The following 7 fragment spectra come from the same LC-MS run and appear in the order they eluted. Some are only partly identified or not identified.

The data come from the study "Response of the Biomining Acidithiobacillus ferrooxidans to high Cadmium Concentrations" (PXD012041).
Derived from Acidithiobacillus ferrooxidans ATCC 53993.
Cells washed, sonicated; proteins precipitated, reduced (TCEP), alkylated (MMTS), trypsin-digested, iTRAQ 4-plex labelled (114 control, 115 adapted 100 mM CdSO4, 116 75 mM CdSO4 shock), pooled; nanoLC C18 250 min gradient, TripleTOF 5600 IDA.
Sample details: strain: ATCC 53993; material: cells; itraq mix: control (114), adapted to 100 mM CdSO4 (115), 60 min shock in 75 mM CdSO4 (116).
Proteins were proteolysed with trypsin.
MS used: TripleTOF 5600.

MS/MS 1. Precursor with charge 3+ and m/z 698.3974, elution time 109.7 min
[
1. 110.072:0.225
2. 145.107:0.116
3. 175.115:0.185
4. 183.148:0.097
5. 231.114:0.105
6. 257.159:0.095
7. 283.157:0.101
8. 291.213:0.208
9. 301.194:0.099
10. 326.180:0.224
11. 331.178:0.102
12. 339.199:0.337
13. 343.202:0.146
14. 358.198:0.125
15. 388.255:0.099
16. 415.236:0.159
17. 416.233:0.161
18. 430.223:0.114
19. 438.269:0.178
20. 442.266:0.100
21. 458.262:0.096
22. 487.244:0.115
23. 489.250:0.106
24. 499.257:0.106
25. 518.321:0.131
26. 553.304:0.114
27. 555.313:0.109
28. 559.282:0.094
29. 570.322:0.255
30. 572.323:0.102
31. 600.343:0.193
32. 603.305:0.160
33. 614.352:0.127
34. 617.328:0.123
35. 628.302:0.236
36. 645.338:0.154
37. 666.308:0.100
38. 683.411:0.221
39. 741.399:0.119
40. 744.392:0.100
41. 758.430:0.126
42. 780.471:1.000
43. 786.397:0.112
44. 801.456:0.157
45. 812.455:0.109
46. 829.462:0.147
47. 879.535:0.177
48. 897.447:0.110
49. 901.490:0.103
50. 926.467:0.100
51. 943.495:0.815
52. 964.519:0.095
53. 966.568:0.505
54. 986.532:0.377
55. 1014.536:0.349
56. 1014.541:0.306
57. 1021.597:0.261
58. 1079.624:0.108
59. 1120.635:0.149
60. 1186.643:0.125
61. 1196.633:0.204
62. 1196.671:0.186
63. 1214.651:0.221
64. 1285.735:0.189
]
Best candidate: (itraq4)-GGRTELANALSVPLQVPAR
Match probability: 99%
Also possible: none
PTMs: an iTRAQ 4-plex tag on the N-terminus
Elemental formula: C88[13C]3H157N28[15N]O27
What each peak is: [(145.107, "cleaved tag"), (175.115, "y1"), (326.180, "y3-NH3"), (339.199, "int(PLQ)"), (343.202, "y3"), (415.236, "b7++"), (438.269, "int(VPLQ)"), (442.266, "y4"), (499.257, "b9-NH3++"), (553.304, "y5-NH3"), (555.313, "b10-H2O++"), (570.322, "y5"), (628.302, "b5-NH3"), (645.338, "b5"), (683.411, "y6"), (741.399, "b6-NH3"), (758.430, "b6"), (780.471, "y7"), (829.462, "b7"), (879.535, "y8"), (926.467, "b8-NH3"), (943.495, "b8"), (966.568, "y9"), (1014.541, "b9"), (1196.633, "b11-H2O"), (1214.651, "b11")]

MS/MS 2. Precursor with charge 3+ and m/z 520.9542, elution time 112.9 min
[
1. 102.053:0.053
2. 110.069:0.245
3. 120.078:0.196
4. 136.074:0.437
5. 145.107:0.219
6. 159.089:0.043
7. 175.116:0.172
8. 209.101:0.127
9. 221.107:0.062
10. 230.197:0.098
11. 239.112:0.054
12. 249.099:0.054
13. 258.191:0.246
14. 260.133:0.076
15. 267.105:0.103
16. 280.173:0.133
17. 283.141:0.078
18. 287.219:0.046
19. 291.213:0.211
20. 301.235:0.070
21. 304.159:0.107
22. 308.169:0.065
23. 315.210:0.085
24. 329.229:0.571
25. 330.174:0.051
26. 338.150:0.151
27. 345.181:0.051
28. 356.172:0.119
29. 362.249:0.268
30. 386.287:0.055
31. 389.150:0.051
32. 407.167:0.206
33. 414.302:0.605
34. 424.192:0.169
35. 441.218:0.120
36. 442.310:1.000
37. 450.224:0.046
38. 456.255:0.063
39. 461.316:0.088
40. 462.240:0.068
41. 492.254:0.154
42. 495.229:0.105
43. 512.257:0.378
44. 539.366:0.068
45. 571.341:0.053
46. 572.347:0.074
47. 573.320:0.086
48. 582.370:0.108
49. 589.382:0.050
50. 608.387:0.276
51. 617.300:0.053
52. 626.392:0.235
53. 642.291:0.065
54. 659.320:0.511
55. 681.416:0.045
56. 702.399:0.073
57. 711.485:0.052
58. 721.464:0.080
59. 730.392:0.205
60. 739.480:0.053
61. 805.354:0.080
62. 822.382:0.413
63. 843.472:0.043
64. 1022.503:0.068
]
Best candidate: (itraq4)-LALPSIYFAHER
Match probability: 99%
Also possible: none
PTMs: an iTRAQ 4-plex tag on the N-terminus
Elemental formula: C71[13C]3H113N18[15N]O18
Protein match: Sulfate adenylyltransferase subunit 2 (DN052_11850, A0A2W1K3A6)
What each peak is: [(102.053, "imm E"), (110.069, "imm H"), (120.078, "imm F"), (136.074, "imm Y"), (145.107, "cleaved tag"), (175.116, "y1"), (209.101, "int(AH)"), (230.197, "a1"), (239.112, "int(HE-CO)"), (258.191, "b1"), (267.105, "int(HE)"), (301.235, "a2"), (304.159, "y2"), (329.229, "b2"), (356.172, "int(FAH)"), (424.192, "y3-NH3"), (441.218, "y3"), (442.310, "b3"), (495.229, "y4-NH3"), (512.257, "y4"), (539.366, "b4"), (608.387, "b5-H2O"), (626.392, "b5"), (642.291, "y5-NH3"), (659.320, "y5"), (711.485, "a6"), (721.464, "b6-H2O"), (739.480, "b6"), (805.354, "y6-NH3"), (822.382, "y6"), (1022.503, "y8")]

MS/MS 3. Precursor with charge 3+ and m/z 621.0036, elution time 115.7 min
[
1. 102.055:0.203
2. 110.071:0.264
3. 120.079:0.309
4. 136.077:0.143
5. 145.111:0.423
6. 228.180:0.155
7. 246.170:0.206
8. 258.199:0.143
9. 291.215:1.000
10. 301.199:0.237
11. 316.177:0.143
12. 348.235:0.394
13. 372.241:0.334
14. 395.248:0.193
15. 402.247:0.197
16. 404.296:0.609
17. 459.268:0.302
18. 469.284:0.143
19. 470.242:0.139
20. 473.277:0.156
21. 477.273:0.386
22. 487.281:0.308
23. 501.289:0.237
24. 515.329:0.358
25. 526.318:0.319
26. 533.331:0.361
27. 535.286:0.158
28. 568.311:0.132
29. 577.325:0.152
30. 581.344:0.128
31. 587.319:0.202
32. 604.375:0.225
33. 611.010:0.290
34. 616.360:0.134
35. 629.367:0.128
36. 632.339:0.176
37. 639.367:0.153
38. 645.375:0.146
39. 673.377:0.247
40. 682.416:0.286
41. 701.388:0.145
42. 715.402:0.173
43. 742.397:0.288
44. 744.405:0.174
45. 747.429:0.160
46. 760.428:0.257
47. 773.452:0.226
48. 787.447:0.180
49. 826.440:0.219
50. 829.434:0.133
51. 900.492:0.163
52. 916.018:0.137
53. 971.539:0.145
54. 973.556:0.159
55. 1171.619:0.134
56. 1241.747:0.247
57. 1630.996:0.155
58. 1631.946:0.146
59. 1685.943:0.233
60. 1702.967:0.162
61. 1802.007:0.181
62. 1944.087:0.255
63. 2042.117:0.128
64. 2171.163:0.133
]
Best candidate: (itraq4)-LNPGFSFQSYVEGK(itraq4)
Match probability: 90%
Also possible: none
PTMs: an iTRAQ 4-plex tag on the N-terminus and an iTRAQ 4-plex tag on K14
Elemental formula: C81[13C]6H129N19[15N]2O24
Protein match: Chromosomal replication initiator protein DnaA (dnaA, A0A2W1KLY6)
What each peak is: [(102.055, "imm E"), (120.079, "imm F"), (136.077, "imm Y"), (291.215, "y1"), (348.235, "y2"), (372.241, "b2"), (459.268, "y3-H2O"), (469.284, "b3"), (477.273, "y3"), (526.318, "b4"), (673.377, "b5"), (742.397, "b6-H2O"), (826.440, "y6")]

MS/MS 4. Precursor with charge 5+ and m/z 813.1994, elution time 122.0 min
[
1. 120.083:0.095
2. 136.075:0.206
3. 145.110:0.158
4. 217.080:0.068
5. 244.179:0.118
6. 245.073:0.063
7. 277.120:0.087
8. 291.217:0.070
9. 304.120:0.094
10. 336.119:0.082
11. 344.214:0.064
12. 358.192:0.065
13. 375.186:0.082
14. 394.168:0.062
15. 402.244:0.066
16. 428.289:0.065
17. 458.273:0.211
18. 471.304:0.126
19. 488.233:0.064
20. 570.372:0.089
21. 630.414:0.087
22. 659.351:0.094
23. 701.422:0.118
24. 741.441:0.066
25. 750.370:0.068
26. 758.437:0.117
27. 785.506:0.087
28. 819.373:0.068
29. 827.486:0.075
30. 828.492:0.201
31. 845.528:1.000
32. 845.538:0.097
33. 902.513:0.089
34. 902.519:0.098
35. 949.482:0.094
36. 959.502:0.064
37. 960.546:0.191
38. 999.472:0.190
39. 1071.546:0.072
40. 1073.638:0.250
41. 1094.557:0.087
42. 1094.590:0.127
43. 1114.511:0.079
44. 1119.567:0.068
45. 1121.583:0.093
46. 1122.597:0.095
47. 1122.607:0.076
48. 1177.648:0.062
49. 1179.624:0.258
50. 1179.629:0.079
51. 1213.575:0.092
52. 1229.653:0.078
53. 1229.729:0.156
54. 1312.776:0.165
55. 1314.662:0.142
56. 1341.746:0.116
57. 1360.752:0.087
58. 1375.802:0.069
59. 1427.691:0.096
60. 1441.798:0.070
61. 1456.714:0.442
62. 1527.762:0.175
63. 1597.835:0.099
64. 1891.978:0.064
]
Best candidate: (itraq4)-VVDGK(itraq4)DGYGYNAATDEYGDM(ox)FEMGVIDPTK(itraq4)VTR
Match probability: 75%
Also possible: (itraq4)-VVDGK(itraq4)DGYGYNAATDEYGDMFEM(ox)GVIDPTK(itraq4)VTR (prob. 15%)
The site of the modification is ambiguous.
Protein match: Chaperonin GroEL (groEL, B5EN19)
What each peak is, taking the likeliest candidate: [(120.083, "imm F"), (136.075, "imm Y"), (145.110, "cleaved tag"), (217.080, "int(TD)"), (244.179, "b1"), (277.120, "int(FE)"), (336.119, "int(DGY)"), (458.273, "b3"), (471.304, "int(PTK(itraq4))"), (570.372, "int(PTK(itraq4)V)"), (630.414, "y4-NH3"), (828.492, "y6-NH3"), (845.528, "y6"), (902.519, "b6"), (960.546, "y7"), (1073.638, "y8"), (1122.607, "b8"), (1179.624, "b9"), (1229.729, "y10"), (1360.752, "y11"), (1456.714, "b11"), (1527.762, "b12")]

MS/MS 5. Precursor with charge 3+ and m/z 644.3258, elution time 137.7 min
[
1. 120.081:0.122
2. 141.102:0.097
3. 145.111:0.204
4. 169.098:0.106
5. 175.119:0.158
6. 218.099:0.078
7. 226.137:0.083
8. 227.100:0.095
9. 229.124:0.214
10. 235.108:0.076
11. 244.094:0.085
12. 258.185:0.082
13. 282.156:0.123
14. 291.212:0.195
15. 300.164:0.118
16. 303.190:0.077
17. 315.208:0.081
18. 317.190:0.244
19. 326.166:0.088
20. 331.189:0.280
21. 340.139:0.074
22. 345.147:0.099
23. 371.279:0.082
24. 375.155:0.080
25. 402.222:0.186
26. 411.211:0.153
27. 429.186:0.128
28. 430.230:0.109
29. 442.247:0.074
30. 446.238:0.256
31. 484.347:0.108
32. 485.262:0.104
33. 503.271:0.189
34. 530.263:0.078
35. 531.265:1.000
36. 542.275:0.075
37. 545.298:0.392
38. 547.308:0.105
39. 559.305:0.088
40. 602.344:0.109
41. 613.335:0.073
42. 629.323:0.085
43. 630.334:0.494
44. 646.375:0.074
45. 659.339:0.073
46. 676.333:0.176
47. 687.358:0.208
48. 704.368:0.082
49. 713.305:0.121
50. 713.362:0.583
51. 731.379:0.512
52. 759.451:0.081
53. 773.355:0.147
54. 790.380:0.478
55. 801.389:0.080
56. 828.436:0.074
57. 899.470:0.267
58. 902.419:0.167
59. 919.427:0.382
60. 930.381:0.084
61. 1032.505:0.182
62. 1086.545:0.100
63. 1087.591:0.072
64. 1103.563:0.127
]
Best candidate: (itraq4)-WAEVTPALENMVEAAR
Match probability: 99%
Also possible: none
PTMs: an iTRAQ 4-plex tag on the N-terminus
Elemental formula: C82[13C]3H135N22[15N]O26S
Protein match: 5-methyltetrahydropteroyltriglutamate--homocysteine methyltransferase (metE, B5ELU7)
What each peak is: [(141.102, "int(PA-CO)"), (169.098, "int(PA)"), (175.119, "y1"), (229.124, "y2-NH3"), (244.094, "int(EN)"), (300.164, "y3-NH3"), (303.190, "a1"), (317.190, "y3"), (331.189, "b1"), (402.222, "b2"), (446.238, "y4"), (503.271, "a3"), (531.265, "b3"), (545.298, "y5"), (630.334, "b4"), (676.333, "y6"), (713.362, "b5-H2O"), (731.379, "b5"), (773.355, "y7-NH3"), (790.380, "y7"), (828.436, "b6"), (899.470, "b7"), (902.419, "y8-NH3"), (919.427, "y8"), (1032.505, "y9"), (1086.545, "y10-NH3"), (1103.563, "y10")]

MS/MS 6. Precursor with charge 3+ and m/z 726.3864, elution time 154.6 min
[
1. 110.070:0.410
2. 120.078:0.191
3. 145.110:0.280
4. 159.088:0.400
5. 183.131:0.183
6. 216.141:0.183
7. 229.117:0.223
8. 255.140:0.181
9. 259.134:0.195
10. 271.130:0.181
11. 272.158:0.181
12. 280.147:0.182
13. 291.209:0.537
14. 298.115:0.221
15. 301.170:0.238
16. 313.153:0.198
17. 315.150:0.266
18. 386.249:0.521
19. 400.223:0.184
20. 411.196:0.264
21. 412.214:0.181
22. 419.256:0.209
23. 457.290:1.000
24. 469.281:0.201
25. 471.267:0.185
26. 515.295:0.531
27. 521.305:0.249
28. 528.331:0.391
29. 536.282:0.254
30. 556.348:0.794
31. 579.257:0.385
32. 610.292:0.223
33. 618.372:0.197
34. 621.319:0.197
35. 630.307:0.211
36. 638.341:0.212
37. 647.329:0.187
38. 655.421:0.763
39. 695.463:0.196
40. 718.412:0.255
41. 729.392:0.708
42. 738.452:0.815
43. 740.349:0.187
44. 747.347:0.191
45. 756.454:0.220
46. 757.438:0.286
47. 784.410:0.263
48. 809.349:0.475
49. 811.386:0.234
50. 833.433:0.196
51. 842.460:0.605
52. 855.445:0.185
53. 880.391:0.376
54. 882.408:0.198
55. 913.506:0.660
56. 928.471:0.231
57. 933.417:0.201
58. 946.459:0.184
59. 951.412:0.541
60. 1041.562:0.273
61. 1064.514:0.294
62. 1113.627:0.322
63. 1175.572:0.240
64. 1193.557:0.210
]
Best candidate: (itraq4)-LGAAVVTVEELAATESMREG
Match probability: 90%
Also possible: none
PTMs: an iTRAQ 4-plex tag on the N-terminus
Elemental formula: C89[13C]3H157N24[15N]O33S
What each peak is: [(145.110, "cleaved tag"), (386.249, "b3"), (457.290, "b4"), (556.348, "b5"), (579.257, "y5"), (655.421, "b6"), (738.452, "b7-H2O"), (809.349, "y7"), (811.386, "y15++"), (880.391, "y8"), (933.417, "y9-H2O"), (951.412, "y9"), (1064.514, "y10"), (1113.627, "b10"), (1193.557, "y11")]

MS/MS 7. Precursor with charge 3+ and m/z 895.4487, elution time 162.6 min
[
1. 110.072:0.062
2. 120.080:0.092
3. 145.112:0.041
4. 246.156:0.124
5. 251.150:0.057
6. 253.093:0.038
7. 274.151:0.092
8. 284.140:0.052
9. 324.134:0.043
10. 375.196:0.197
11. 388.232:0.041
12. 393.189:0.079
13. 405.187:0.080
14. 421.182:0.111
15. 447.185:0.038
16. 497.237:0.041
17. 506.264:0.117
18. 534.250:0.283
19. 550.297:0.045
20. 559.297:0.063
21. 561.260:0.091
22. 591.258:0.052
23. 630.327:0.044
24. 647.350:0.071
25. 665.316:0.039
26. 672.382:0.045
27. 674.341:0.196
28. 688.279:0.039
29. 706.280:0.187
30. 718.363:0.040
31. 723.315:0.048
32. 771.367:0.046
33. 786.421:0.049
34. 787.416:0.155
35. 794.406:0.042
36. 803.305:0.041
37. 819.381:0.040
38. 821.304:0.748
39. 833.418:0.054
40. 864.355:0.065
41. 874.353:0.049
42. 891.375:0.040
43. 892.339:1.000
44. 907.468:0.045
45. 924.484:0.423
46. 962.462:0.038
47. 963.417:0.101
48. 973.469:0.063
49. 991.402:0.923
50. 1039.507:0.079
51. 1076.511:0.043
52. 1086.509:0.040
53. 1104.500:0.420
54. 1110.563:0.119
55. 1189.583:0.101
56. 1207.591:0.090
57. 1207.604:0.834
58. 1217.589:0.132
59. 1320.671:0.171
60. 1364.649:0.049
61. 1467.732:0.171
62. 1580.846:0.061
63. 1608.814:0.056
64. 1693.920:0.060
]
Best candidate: (itraq4)-EMEGDDAVLLFLPADHLIADEAR
Match probability: 99%
Also possible: none
PTMs: an iTRAQ 4-plex tag on the N-terminus
Elemental formula: C115[13C]3H186N29[15N]O39S
Protein match: mannose-1-phosphate guanylyltransferase (DN052_11070, A0A2W1K2H7)
What each peak is: [(110.072, "imm H"), (120.080, "imm F"), (246.156, "y2"), (251.150, "int(HL)"), (253.093, "int(DH)"), (274.151, "b1"), (375.196, "y3"), (405.187, "b2"), (421.182, "int(PADH)"), (561.260, "y5"), (591.258, "b4"), (647.350, "int(PADHLI)"), (674.341, "y6"), (688.279, "b5-H2O"), (706.280, "b5"), (787.416, "y7"), (803.305, "b6-H2O"), (821.304, "b6"), (874.353, "b7-H2O"), (892.339, "b7"), (907.468, "y8-NH3"), (924.484, "y8"), (963.417, "a8"), (991.402, "b8"), (1039.507, "y9"), (1086.509, "b9-H2O"), (1104.500, "b9"), (1110.563, "y10"), (1189.583, "y11-H2O"), (1207.604, "y11"), (1217.589, "b10"), (1320.671, "y12"), (1364.649, "b11"), (1467.732, "y13"), (1580.846, "y14"), (1693.920, "y15")]